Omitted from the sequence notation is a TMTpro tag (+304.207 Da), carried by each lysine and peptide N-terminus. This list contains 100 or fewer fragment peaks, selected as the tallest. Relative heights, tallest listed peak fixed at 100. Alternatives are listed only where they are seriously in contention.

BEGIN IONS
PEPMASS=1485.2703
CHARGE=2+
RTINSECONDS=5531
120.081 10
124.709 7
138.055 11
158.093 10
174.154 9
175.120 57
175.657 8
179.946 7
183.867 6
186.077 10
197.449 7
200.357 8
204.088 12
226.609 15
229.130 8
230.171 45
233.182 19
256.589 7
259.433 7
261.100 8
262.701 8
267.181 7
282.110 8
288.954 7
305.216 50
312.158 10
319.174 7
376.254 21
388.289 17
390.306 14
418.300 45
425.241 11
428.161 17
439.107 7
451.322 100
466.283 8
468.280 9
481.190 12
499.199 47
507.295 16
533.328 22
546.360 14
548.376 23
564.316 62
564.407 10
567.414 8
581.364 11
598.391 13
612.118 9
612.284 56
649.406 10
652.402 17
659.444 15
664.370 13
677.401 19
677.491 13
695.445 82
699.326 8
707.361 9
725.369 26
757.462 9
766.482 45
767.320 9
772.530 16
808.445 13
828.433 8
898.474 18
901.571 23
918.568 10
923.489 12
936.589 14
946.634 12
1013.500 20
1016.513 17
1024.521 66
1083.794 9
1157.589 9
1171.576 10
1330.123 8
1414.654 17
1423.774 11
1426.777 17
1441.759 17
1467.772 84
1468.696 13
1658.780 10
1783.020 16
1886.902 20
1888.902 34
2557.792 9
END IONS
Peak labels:
m/z 451.322: y1
m/z 598.391: y2
m/z 695.445: y3
m/z 766.482: y4
m/z 936.589: y6
m/z 418.300: b1
m/z 533.328: b2
m/z 664.370: b3
m/z 898.474: b5
m/z 1013.500: b6
m/z 1171.576: b8
m/z 1414.654: b10
m/z 1658.780: b12
m/z 581.364: y2-NH3
m/z 390.306: a1
m/z 120.081: imm. F
m/z 305.216: tag ion
Likeliest peptide: IDMYADGTQDLMMMIAVAPFK
Confidence in the match: confident
Modified residues: only the fixed ones; Formula: C120[13C]14H215N25[15N]4O37S4; Calculated mass: 2968.5068 Da; Cleavages seen: 13 of 20; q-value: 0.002; Organism: Mus musculus; Measured neutral mass: 2968.526 Da

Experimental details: The sample comes from Mus musculus. Conditions of this sample: run type: fraction series; material: cerebellum; fraction: 30. Digestion of the proteins employed trypsin. Spectra were acquired by HCD fragmentation; the instrument was Orbitrap Exploris 480.